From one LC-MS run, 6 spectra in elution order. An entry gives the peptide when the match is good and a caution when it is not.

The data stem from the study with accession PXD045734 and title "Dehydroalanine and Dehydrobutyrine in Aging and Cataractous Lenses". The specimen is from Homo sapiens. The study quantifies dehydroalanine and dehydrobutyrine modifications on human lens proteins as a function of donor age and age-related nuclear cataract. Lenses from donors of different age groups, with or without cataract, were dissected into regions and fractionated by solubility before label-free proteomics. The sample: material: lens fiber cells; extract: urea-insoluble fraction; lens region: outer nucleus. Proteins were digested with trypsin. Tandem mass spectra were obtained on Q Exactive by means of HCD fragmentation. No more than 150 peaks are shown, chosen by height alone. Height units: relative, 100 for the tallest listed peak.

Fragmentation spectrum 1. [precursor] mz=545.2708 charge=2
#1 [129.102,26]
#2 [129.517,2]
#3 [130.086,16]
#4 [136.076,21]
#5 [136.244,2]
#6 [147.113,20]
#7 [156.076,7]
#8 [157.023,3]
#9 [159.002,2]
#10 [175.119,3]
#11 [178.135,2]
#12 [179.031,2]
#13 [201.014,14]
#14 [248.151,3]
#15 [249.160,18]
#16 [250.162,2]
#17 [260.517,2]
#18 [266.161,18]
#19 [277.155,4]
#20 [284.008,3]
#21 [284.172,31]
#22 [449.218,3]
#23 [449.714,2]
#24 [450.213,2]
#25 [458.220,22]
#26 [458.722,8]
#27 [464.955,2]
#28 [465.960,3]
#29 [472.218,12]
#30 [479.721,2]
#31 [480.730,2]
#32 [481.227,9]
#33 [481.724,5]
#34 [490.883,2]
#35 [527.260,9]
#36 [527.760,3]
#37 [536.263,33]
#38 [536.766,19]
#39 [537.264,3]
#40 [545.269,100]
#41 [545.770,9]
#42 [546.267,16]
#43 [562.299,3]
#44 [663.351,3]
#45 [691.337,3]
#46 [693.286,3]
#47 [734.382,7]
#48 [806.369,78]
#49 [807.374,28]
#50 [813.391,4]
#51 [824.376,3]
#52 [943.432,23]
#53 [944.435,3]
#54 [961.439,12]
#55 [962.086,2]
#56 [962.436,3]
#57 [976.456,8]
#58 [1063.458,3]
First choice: LYEREDHK, very high
Chemical formula: C47H72N14O16
Intensity explained: 75%
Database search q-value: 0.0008
Residues whose order the peaks leave open: E3-R4
Fragment matches:
m/z 147.113: y1
m/z 284.172: y2
m/z 813.391: y6
m/z 976.456: y7
m/z 277.155: b2
m/z 562.299: b4
m/z 691.337: b5
m/z 806.369: b6
m/z 943.432: b7
m/z 472.218: b7++
m/z 129.102: y1-H2O
m/z 130.086: y1-NH3
m/z 266.161: y2-H2O
m/z 479.721: y7-H2O++
m/z 249.160: a2
m/z 663.351: a5
m/z 536.263: parent-H2O++
m/z 545.269: parent++
m/z 449.218: internal YER
m/z 136.076: immonium Y
m/z 250.162: a2 iso1
m/z 536.766: parent-H2O++ iso1
m/z 537.264: parent-H2O++ iso2
m/z 545.770: parent++ iso1
m/z 807.374: b6 iso1
m/z 944.435: b7 iso1

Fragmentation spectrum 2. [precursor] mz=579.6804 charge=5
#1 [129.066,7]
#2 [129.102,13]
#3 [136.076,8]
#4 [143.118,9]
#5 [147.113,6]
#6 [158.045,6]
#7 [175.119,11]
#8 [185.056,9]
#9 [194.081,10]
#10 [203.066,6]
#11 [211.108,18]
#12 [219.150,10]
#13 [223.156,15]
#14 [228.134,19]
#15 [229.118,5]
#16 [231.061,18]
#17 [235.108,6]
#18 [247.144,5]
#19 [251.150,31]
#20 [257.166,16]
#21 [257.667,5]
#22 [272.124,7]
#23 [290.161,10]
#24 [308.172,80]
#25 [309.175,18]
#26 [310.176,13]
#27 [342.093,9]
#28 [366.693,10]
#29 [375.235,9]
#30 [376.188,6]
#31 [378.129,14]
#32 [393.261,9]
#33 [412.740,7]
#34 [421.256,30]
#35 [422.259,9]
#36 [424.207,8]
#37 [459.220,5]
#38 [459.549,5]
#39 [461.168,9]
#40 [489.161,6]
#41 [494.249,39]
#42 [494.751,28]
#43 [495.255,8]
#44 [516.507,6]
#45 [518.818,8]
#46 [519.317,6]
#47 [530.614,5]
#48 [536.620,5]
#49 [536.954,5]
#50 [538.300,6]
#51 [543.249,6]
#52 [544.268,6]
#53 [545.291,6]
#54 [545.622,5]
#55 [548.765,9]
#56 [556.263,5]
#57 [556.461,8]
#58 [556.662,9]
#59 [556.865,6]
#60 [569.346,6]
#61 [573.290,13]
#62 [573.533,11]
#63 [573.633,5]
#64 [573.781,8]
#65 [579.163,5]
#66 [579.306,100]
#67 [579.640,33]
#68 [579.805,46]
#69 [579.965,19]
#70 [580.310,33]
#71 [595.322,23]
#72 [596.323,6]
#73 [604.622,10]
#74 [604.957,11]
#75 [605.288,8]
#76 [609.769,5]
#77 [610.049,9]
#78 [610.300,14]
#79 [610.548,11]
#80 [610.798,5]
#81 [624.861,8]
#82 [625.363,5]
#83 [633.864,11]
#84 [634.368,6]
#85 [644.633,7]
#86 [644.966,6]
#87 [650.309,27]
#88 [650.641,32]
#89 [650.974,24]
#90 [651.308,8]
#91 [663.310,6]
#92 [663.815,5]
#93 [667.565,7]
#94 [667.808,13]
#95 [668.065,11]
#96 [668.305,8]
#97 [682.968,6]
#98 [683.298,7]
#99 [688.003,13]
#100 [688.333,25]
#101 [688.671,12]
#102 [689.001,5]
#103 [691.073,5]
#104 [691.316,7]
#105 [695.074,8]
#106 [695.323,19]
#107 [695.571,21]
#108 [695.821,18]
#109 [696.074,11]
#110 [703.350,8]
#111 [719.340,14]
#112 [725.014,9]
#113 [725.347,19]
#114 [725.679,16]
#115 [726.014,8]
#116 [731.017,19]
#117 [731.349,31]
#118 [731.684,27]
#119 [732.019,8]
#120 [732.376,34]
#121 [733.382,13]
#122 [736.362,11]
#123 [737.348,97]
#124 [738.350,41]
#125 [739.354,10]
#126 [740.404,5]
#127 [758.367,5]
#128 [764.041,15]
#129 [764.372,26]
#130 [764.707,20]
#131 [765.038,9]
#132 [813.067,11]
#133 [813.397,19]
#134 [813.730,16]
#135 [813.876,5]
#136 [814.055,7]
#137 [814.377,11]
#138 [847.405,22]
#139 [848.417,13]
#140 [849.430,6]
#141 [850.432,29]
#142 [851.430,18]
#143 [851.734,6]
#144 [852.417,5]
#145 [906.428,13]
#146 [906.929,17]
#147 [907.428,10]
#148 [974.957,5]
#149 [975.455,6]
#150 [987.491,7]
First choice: VQDDFVEIHGKHNERQDDHGYISR, very high
Chemical formula: C123H184N40O42
Intensity explained: 32%
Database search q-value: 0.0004
Residues whose order the peaks leave open: V1-Q2, G10-K11, E14-D17, I22-S23
Fragment matches:
m/z 175.119: y1
m/z 375.235: y3
m/z 538.300: y4
m/z 595.322: y5
m/z 732.376: y6
m/z 366.693: y6++
m/z 847.405: y7
m/z 424.207: y7++
m/z 459.220: y11+++
m/z 813.876: y13++
m/z 906.428: y15++
m/z 604.622: y15+++
m/z 974.957: y16++
m/z 650.309: y16+++
m/z 688.003: y17+++
m/z 731.017: y18+++
m/z 764.041: y19+++
m/z 813.067: y20+++
m/z 228.134: b2
m/z 703.350: b12++
m/z 211.108: b2-NH3
m/z 376.188: internal FVE
m/z 378.129: internal DDF
m/z 136.076: immonium Y
m/z 596.323: y5 iso1
m/z 604.957: y15+++ iso1
m/z 605.288: y15+++ iso2
m/z 650.641: y16+++ iso1
m/z 650.974: y16+++ iso2
m/z 651.308: y16+++ iso3
m/z 688.333: y17+++ iso1
m/z 688.671: y17+++ iso2
m/z 689.001: y17+++ iso3
m/z 731.349: y18+++ iso1
m/z 731.684: y18+++ iso2
m/z 732.019: y18+++ iso3
m/z 733.382: y6 iso1
m/z 764.372: y19+++ iso1
m/z 764.707: y19+++ iso2
m/z 765.038: y19+++ iso3
m/z 813.397: y20+++ iso1
m/z 813.730: y20+++ iso2
m/z 906.929: y15++ iso1
m/z 907.428: y15++ iso2
m/z 975.455: y16++ iso1
Apparently also in the isolation window: AVHLPSGGQYK [z=2] - y1 147.113, b3 308.172, y2 310.176, b4 421.256, y4 495.255, y7 736.362

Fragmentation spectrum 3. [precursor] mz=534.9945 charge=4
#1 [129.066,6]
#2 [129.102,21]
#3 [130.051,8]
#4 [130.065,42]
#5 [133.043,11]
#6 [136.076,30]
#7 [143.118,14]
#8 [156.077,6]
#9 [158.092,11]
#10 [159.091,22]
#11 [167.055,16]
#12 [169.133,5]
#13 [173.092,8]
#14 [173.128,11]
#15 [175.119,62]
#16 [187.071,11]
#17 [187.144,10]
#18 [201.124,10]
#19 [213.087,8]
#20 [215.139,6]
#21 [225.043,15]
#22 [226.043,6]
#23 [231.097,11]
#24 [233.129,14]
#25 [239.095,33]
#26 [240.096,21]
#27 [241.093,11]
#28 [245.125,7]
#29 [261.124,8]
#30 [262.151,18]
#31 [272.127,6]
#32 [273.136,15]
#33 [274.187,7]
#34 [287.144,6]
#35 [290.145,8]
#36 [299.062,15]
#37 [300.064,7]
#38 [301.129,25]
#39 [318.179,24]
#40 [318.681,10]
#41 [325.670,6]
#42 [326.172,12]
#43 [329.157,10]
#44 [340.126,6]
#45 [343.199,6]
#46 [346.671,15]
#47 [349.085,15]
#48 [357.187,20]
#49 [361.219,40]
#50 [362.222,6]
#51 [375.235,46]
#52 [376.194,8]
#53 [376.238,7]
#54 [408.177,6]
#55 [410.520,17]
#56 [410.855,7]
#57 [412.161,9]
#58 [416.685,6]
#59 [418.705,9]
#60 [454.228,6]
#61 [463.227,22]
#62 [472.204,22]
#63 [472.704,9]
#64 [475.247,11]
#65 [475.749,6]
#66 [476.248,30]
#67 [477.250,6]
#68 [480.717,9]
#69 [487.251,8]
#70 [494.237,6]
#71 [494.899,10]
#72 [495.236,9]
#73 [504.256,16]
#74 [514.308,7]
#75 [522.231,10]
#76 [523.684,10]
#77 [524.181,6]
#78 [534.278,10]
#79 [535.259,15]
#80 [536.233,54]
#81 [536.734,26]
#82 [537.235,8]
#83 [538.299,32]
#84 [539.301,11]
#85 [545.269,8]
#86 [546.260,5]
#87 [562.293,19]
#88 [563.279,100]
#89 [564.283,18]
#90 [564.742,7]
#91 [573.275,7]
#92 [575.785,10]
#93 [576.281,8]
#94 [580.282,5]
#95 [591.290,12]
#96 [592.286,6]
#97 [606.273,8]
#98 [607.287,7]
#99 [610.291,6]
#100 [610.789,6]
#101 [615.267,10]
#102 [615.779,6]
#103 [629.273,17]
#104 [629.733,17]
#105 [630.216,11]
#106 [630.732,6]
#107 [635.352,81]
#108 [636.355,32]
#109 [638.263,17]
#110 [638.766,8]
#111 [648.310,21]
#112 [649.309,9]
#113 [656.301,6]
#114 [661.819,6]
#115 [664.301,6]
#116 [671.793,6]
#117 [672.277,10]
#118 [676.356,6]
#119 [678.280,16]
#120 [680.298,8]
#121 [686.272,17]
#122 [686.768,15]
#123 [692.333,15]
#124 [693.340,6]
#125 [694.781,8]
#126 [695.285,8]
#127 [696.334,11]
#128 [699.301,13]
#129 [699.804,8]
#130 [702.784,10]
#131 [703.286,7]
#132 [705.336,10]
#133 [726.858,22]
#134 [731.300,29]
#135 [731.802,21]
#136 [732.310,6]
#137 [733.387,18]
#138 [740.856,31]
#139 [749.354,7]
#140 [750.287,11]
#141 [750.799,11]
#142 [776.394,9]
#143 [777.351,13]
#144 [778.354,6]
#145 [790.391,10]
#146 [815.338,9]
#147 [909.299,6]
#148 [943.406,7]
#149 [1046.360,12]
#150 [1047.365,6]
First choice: RGDYADHQQWM(ox)GLSDSVR, very high
Chemical formula: C89H133N29O31S
Intensity explained: 27%
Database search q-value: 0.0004
Residues whose order the peaks leave open: R1-D3, Y4-D6, Q9-W10
Fragment matches:
m/z 175.119: y1
m/z 274.187: y2
m/z 361.219: y3
m/z 476.248: y4
m/z 563.279: y5
m/z 676.356: y6
m/z 733.387: y7
m/z 661.819: y11++
m/z 329.157: b3
m/z 678.280: b6
m/z 815.338: b7
m/z 408.177: b7++
m/z 943.406: b8
m/z 472.204: b8++
m/z 629.273: b10++
m/z 702.784: b11++
m/z 731.300: b12++
m/z 158.092: y1-NH3
m/z 545.269: y5-H2O
m/z 273.136: y5-H2O++
m/z 156.077: b3-H2O++
m/z 136.076: immonium Y
m/z 159.091: immonium W
m/z 362.222: y3 iso1
m/z 472.704: b8++ iso1
m/z 477.250: y4 iso1
m/z 564.283: y5 iso1
m/z 703.286: b11++ iso1
m/z 731.802: b12++ iso1
m/z 732.310: b12++ iso2

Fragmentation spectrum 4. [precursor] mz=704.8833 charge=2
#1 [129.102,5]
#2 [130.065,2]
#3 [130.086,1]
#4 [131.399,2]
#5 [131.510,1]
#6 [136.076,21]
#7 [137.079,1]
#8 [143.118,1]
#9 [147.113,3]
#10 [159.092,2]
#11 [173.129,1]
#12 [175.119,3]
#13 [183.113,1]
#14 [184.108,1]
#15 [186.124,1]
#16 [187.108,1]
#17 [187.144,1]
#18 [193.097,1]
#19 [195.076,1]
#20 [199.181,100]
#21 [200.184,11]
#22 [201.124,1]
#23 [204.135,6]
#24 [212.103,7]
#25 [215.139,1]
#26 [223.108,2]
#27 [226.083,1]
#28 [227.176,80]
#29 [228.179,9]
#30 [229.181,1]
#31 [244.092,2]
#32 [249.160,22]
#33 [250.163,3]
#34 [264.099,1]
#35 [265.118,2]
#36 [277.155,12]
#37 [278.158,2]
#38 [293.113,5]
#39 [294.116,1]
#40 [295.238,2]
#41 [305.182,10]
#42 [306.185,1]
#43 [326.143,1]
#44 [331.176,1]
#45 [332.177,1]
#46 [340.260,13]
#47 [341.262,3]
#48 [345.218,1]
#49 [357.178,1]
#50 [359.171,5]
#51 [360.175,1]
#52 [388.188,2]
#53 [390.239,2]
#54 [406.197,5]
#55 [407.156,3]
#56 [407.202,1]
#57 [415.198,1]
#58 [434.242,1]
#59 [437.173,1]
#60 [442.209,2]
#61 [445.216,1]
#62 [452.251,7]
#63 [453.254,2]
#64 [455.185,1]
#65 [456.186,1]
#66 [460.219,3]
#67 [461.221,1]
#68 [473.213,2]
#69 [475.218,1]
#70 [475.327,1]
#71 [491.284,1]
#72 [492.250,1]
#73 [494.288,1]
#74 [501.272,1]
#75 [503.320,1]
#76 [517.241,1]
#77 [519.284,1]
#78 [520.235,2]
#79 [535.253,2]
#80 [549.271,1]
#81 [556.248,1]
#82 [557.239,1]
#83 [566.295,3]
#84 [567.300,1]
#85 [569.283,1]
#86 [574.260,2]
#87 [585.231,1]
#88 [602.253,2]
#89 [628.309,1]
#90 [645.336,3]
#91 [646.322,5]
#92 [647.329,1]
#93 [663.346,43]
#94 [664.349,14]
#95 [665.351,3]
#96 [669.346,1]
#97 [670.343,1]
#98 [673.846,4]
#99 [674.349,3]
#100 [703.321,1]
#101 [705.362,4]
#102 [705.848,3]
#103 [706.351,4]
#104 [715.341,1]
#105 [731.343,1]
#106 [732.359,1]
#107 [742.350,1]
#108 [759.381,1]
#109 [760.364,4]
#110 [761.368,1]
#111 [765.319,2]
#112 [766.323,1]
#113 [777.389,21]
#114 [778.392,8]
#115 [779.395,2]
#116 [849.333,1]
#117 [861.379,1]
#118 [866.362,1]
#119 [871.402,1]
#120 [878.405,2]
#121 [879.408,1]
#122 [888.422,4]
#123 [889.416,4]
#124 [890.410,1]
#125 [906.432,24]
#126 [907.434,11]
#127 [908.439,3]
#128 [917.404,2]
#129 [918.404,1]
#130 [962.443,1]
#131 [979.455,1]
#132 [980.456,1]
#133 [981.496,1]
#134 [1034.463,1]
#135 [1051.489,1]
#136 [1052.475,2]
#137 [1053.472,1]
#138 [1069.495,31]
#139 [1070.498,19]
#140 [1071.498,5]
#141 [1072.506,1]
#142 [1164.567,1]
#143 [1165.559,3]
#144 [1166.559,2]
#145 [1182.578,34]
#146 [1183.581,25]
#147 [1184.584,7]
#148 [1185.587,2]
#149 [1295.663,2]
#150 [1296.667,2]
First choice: IILYENPNFTGK, very high
Chemical formula: C66H101N15O19
Intensity explained: 88%
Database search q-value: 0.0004
Residues whose order the peaks leave open: none
Fragment matches:
m/z 147.113: y1
m/z 204.135: y2
m/z 305.182: y3
m/z 452.251: y4
m/z 566.295: y5
m/z 663.346: y6
m/z 777.389: y7
m/z 906.432: y8
m/z 1069.495: y9
m/z 535.253: y9++
m/z 1182.578: y10
m/z 1295.663: y11
m/z 227.176: b2
m/z 340.260: b3
m/z 503.320: b4
m/z 129.102: y1-H2O
m/z 130.086: y1-NH3
m/z 186.124: y2-H2O
m/z 187.108: y2-NH3
m/z 434.242: y4-H2O
m/z 549.271: y5-NH3
m/z 645.336: y6-H2O
m/z 646.322: y6-NH3
m/z 759.381: y7-H2O
m/z 760.364: y7-NH3
m/z 888.422: y8-H2O
m/z 1051.489: y9-H2O
m/z 1052.475: y9-NH3
m/z 1164.567: y10-H2O
m/z 1165.559: y10-NH3
m/z 199.181: a2
m/z 475.327: a4
m/z 184.108: internal NP-CO
m/z 212.103: internal NP
m/z 226.083: internal EN-H2O
m/z 244.092: internal EN
m/z 249.160: internal LY-CO
m/z 265.118: internal YE-CO
m/z 277.155: internal LY
m/z 293.113: internal YE
m/z 359.171: internal PNF
m/z 388.188: internal LYE-H2O
m/z 390.239: internal ILY
m/z 406.197: internal LYE
m/z 407.156: internal YEN
m/z 455.185: internal ENPN
m/z 460.219: internal PNFT
m/z 473.213: internal NPNF
m/z 517.241: internal PNFTG
m/z 519.284: internal ILYE
m/z 136.076: immonium Y
m/z 137.079: immonium Y iso1
m/z 200.184: a2 iso1
m/z 228.179: b2 iso1
m/z 229.181: b2 iso2
m/z 250.163: internal LY-CO iso1
m/z 278.158: internal LY iso1
m/z 294.116: internal YE iso1
m/z 306.185: y3 iso1
m/z 341.262: b3 iso1
m/z 360.175: internal PNF iso1
m/z 407.202: internal LYE iso1
m/z 453.254: y4 iso1
m/z 461.221: internal PNFT iso1
m/z 567.300: y5 iso1
m/z 647.329: y6-NH3 iso1
m/z 664.349: y6 iso1
m/z 665.351: y6 iso2
m/z 761.368: y7-NH3 iso1
m/z 778.392: y7 iso1
m/z 779.395: y7 iso2
m/z 907.434: y8 iso1
m/z 908.439: y8 iso2
m/z 1053.472: y9-NH3 iso1
m/z 1070.498: y9 iso1
m/z 1071.498: y9 iso2
m/z 1072.506: y9 iso3
m/z 1166.559: y10-NH3 iso1
m/z 1183.581: y10 iso1
m/z 1184.584: y10 iso2
m/z 1185.587: y10 iso3
m/z 1296.667: y11 iso1

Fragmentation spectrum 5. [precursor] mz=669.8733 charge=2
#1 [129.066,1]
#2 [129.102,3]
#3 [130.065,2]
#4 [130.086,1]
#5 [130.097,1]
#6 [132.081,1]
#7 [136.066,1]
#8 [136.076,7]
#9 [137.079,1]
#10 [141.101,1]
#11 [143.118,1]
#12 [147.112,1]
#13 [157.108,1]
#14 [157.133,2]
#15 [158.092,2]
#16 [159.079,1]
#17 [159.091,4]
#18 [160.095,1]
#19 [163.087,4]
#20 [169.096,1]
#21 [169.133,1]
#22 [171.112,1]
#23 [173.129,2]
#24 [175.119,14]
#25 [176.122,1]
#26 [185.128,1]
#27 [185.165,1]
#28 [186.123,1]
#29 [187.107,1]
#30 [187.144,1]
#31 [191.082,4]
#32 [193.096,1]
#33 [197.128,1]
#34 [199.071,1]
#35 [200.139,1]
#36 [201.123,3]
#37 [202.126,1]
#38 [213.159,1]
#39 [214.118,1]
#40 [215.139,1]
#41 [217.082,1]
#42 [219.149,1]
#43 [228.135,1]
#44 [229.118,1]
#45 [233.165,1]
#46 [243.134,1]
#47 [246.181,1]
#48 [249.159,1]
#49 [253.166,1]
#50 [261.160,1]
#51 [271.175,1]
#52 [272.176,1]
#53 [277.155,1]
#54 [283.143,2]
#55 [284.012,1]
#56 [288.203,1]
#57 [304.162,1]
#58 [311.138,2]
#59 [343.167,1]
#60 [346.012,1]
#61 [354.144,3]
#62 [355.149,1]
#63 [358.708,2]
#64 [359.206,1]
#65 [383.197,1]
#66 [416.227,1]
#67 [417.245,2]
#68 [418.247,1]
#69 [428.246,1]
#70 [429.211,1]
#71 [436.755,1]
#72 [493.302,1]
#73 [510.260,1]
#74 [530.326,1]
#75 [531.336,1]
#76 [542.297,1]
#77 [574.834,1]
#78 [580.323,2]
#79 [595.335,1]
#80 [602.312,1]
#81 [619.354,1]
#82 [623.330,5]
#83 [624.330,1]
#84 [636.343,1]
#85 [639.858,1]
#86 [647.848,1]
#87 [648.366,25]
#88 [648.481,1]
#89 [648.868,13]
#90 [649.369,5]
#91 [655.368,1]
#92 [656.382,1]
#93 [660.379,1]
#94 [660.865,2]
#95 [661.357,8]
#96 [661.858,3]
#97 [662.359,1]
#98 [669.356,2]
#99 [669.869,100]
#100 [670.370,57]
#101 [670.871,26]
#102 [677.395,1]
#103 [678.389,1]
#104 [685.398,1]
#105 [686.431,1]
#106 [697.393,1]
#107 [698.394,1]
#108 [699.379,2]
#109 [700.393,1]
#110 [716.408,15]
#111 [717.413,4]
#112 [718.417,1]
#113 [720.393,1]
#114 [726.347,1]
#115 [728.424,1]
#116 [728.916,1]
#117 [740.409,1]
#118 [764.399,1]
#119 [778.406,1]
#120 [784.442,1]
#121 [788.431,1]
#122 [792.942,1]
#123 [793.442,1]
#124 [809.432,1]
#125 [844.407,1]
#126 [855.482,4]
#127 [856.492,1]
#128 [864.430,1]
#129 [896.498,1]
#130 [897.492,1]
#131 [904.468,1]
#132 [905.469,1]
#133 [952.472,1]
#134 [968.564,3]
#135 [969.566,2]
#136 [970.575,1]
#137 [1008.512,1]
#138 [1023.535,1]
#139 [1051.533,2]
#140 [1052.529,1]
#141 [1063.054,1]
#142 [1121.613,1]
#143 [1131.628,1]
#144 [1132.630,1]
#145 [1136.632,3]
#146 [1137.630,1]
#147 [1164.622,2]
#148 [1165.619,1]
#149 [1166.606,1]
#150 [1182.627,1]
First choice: unassigned

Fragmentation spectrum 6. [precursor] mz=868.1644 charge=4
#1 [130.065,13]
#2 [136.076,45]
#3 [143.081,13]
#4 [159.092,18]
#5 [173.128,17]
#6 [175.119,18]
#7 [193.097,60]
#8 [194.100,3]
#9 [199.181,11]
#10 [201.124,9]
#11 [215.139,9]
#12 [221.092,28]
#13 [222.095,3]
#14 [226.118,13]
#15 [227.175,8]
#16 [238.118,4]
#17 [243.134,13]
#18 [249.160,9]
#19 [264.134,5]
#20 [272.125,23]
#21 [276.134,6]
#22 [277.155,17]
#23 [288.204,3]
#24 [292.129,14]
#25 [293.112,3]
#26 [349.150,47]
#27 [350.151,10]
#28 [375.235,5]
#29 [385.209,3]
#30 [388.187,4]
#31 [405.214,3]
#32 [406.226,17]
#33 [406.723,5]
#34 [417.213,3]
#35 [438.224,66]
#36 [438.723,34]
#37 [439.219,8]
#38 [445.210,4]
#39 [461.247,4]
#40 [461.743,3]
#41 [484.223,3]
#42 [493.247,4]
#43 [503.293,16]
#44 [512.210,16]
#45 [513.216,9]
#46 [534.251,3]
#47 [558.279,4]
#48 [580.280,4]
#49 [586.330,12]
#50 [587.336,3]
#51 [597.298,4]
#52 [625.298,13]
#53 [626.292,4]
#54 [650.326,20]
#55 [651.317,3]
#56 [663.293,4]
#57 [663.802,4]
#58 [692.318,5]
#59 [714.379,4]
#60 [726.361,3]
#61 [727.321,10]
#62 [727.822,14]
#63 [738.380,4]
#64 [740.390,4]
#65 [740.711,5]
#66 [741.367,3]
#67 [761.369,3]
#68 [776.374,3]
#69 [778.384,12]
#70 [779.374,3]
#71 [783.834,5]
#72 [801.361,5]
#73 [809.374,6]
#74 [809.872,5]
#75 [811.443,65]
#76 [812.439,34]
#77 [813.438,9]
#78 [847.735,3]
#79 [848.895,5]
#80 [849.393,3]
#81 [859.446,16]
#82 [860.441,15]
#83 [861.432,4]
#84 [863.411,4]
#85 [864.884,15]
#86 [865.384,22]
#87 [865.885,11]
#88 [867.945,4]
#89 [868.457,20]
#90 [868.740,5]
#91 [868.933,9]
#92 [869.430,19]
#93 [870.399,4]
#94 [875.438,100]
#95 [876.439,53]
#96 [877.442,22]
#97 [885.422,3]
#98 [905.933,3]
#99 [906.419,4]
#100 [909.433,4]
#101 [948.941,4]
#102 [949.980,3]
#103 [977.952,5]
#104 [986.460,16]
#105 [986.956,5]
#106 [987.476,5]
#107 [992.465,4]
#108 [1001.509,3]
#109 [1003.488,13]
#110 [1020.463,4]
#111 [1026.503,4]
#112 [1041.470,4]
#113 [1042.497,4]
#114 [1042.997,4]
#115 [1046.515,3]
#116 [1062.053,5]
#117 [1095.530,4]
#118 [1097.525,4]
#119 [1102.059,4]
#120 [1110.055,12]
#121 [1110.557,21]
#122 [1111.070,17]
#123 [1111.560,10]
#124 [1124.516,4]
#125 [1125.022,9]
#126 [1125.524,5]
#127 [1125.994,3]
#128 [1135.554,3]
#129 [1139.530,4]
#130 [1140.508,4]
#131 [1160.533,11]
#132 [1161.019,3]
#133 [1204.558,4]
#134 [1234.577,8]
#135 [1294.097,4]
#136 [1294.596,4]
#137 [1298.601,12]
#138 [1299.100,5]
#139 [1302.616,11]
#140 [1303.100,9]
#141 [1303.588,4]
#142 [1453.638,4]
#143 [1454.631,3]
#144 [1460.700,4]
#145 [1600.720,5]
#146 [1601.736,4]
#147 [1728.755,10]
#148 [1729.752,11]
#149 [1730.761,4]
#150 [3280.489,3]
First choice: GYQYLLEPGDFRHWNEWGAFQPQM(ox)QSLR, very high
Chemical formula: C159H221N43O44S
Intensity explained: 61%
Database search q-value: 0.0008
Residues whose order the peaks leave open: G1-Y2, E7-N15, E16-G18
Fragment matches:
m/z 175.119: y1
m/z 288.204: y2
m/z 375.235: y3
m/z 503.293: y4
m/z 650.326: y5
m/z 778.384: y6
m/z 875.438: y7
m/z 438.224: y7++
m/z 1003.488: y8
m/z 221.092: b2
m/z 349.150: b3
m/z 512.210: b4
m/z 625.298: b5
m/z 738.380: b6
m/z 626.292: b15+++
m/z 1125.022: b18++
m/z 1160.533: b19++
m/z 586.330: y5-CH4SO
m/z 761.369: y6-NH3
m/z 811.443: y7-CH4SO
m/z 406.226: y7-CH4SO++
m/z 986.460: y8-NH3
m/z 493.247: y8-H2O++
m/z 193.097: a2
m/z 597.298: a5
m/z 173.128: internal SL-CO
m/z 199.181: internal LL-CO
m/z 201.124: internal SL
m/z 215.139: internal LE-CO
m/z 226.118: internal QP
m/z 227.175: internal LL
m/z 243.134: internal LE
m/z 249.160: internal YL-CO
m/z 264.134: internal YQ-CO
m/z 276.134: internal FQ
m/z 277.155: internal YL
m/z 292.129: internal YQ
m/z 405.214: internal QYL
m/z 136.076: immonium Y
m/z 159.092: immonium W
m/z 194.100: a2 iso1
m/z 222.095: b2 iso1
m/z 350.151: b3 iso1
m/z 406.723: y7-CH4SO++ iso1
m/z 438.723: y7++ iso1
m/z 513.216: b4 iso1
m/z 587.336: y5-CH4SO iso1
m/z 812.439: y7-CH4SO iso1
m/z 813.438: y7-CH4SO iso2
m/z 876.439: y7 iso1
m/z 877.442: y7 iso2
m/z 1125.524: b18++ iso1